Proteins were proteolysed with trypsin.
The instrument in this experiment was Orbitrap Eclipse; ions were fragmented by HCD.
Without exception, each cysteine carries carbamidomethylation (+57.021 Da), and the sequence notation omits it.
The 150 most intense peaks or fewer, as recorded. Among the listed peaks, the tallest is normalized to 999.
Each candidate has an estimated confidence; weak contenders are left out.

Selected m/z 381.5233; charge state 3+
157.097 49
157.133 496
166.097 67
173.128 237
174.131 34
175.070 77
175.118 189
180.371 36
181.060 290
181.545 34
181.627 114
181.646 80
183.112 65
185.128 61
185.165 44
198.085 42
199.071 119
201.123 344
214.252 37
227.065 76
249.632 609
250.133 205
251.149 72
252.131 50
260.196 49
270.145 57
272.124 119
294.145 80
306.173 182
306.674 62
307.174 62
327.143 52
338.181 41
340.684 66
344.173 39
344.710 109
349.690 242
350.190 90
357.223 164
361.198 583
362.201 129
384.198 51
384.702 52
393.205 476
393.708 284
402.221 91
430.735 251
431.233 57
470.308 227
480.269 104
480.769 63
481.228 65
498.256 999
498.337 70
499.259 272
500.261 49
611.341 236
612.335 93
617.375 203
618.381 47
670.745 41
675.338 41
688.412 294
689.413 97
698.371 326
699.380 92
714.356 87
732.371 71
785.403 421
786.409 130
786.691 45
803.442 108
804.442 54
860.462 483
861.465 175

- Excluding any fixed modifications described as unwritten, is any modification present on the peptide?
  No, there is none to report.

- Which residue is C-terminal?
  Arginine (R)

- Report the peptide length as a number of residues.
  Peptide length = 9 residues.

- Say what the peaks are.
  175.118 y1 +R, 361.198 y2 +W, 498.256 y3 +H, 249.632 y3^2+, 611.341 y4 +I, 306.173 y4^2+, 698.371 y5 +S, 349.690 y5^2+, 785.403 y6 +S, 393.205 y6^2+, 344.173 y2-NH3, 481.228 y3-NH3, 340.684 y5-H2O^2+, 384.198 y6-H2O^2+, 227.065 b2-H2O, 173.128 LS-CO internal, 175.070 SS internal, 183.112 LS-H2O internal, 201.123 LS internal, 251.149 IH internal, 338.181 SIH internal, 174.131 LS-CO internal isotope, 250.133 y3^2+ isotope, 306.674 y4^2+ isotope, 350.190 y5^2+ isotope, 362.201 y2 isotope, 393.708 y6^2+ isotope, 499.259 y3 isotope, 500.261 y3 2nd isotope, 699.380 y5 isotope, 786.409 y6 isotope

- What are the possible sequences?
  EDLSSIHWR
Confidence in the match: 0.99

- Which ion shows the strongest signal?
  It is y3 at m/z 498.256: the last 3 residues (HWR), charge 1+.

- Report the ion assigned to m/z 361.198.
  The peak at m/z 361.198 is y2: the last 2 residues (WR), charge 1+.

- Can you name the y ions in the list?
  y1, y2, y3, y4, y5 and y6.